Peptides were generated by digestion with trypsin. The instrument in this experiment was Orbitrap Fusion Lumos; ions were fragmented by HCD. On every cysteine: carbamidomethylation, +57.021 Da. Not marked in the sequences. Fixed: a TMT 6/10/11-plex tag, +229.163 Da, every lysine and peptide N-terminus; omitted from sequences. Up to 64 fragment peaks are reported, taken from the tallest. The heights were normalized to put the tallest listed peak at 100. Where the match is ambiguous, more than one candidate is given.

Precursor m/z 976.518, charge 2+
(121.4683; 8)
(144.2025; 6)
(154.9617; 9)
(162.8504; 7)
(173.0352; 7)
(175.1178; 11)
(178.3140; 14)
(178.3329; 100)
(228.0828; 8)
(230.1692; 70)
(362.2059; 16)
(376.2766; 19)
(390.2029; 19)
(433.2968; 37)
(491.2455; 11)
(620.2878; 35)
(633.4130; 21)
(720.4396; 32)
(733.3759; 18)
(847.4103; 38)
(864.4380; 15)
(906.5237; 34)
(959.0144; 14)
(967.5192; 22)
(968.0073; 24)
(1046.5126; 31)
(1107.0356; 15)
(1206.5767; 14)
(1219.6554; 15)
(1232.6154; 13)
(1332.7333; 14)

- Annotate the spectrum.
  376.2766 y1 +K
433.2968 y2 +G
633.4130 y4 +SL
720.4396 y5 +S
906.5237 y6 +W
1219.6554 y9 +NQA
1332.7333 y10 +L
390.2029 b1 +C
491.2455 b2 +T
620.2878 b3 +E
733.3759 b4 +L
847.4103 b5 +N
1046.5126 b7 +QA
1232.6154 b8 +W
362.2059 a1
967.5192 parent-H2O++
968.0073 parent-NH3++
230.1692 cleaved tag

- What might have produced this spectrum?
  1. CTELNQAWSSLGK | 0.99

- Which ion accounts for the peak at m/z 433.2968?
  At m/z 433.2968 the ion is y2, which denotes the last 2 residues (GK), charge 1+.